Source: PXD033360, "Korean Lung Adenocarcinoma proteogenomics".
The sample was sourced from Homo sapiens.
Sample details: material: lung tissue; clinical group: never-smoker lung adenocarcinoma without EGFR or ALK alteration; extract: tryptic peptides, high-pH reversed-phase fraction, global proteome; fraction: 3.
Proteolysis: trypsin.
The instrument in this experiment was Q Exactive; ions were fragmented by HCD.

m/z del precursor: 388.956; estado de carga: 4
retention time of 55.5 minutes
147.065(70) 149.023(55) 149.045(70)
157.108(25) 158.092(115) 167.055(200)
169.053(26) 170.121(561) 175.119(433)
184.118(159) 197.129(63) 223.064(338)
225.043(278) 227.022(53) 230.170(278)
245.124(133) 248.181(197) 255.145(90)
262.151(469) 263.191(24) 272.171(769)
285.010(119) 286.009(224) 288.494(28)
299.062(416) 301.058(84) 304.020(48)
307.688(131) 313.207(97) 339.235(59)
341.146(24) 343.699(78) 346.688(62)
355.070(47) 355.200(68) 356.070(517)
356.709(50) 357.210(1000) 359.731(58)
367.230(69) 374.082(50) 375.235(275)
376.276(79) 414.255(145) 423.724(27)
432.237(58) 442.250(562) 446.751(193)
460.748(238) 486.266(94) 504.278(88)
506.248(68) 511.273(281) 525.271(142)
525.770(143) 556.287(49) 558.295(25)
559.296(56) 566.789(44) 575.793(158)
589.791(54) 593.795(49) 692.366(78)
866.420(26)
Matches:
- [TMT6plex]-HGERPGGEELSR (near certain, 99%)
Molecular formula: C61[13C]4H106N21[15N]O22 | Monoisotopic mass: 1551.7957 Da | Intensity explained: 30% | Cleavages seen: 8 of 11 | Protein match: rRNA methyltransferase 1, mitochondrial (MRM1, Q6IN84) | Location: 26-37 | Taxon: Homo sapiens
Fragment assignments:
- 175.119: y1+
- 262.151: y2+
- 375.235: y3+
- 504.278: y4+
- 593.795: y11++
- 367.230: b1+
- 184.118: b1++
- 355.200: b4++
- 432.237: b6++
- 288.494: b6+++
- 460.748: b7++
- 525.271: b8++
- 589.791: b9++
- 157.108: y1-H2O+
- 158.092: y1-NH3+
- 245.124: y2-NH3+
- 486.266: y4-H2O+
- 692.366: b4-NH3+
- 346.688: b4-NH3++
- 423.724: b6-NH3++
- 339.235: a1+
- 341.146: PGGE internal
- 230.170: intact tag
- 525.770: b8++ 13C